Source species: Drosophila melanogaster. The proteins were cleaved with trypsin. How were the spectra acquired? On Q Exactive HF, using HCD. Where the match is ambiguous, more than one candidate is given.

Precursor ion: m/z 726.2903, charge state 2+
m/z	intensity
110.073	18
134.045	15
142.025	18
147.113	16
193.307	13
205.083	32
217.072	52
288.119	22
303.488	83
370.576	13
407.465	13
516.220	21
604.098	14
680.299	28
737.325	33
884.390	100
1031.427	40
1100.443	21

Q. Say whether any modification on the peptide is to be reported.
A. Modified: yes (oxidation on M9).

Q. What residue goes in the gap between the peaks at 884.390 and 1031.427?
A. The peaks are 147.037 apart, matching methionine (M) with oxidation with residue mass 147.035.

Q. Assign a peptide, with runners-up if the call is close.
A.
#1 DQLHDAGFM(+15.99)SEAD, very strong

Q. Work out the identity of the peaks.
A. 110.073 [imm H]; 134.045 [y1]; 205.083 [y2]; 288.119 [internal SEA]; 516.220 [b9++]; 680.299 [b6]; 737.325 [b7]; 884.390 [b8]; 1031.427 [b9]; 1100.443 [b10-H2O]

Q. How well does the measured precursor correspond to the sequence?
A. The theoretical m/z is 726.2908, which gives an error of -0.7 ppm.

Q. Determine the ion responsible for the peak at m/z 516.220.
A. The peak at m/z 516.220 is the ion b9++, which here means the first 9 residues (DQLHDAGFM), charge 2+.

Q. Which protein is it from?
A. threonine--tRNA ligase (ThrRS, Q8MRL7), residues 664 to 676.